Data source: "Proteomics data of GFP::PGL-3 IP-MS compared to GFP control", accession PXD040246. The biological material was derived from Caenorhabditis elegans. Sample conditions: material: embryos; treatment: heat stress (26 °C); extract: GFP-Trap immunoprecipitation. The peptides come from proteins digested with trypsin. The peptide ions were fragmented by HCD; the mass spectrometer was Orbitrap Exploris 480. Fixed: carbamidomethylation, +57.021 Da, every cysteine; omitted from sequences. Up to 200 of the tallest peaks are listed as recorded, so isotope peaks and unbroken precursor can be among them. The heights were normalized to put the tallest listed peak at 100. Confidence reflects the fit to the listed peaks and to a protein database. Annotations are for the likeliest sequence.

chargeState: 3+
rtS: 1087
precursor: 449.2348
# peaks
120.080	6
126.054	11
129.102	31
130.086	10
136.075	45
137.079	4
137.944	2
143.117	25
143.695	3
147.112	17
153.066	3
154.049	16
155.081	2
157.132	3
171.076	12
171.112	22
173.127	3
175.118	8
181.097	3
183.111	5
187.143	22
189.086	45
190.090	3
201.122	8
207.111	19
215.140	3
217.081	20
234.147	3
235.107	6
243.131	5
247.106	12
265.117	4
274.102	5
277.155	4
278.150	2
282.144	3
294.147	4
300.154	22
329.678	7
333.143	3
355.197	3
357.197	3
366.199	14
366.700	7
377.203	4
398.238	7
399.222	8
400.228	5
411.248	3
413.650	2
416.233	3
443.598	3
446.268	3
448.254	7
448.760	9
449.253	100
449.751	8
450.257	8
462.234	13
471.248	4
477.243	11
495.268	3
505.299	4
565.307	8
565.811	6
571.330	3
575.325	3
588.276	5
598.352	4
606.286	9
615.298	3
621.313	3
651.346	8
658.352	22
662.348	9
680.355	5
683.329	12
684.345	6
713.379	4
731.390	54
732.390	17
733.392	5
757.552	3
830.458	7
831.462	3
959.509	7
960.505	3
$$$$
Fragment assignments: y(1) (147.112), y(3) (377.203), y(4) (505.299), y(6) (731.390), y(6)++ (366.199), y(7) (830.458), y(8) (959.509), y(10)++ (565.307), b(2) (217.081), b(3) (274.102), b(6) (615.298), y(1)-H2O (129.102), y(1)-NH3 (130.086), y(6)-H2O (713.379), y(6)-H2O++ (357.197), y(8)-H2O++ (471.248), y(11)-NH3++ (621.313), a(2) (189.086), internal EGL-H2O (282.144), internal EGL (300.154), internal PEK (355.197), internal GLEV (399.222), a(2) iso1 (190.090), y(6)++ iso1 (366.700), y(10)++ iso1 (565.811), y(6) iso1 (732.390), y(6) iso2 (733.392), y(7) iso1 (831.462), y(8) iso1 (960.505)
ID: SEGLEVPEKTEK
Est. probability: 0.99
Protein match: RNA helicase (ddx-19, Q22308)
Residues: 14-25
Protein's organism: Caenorhabditis elegans
Precursor neutral mass: 1344.683 Da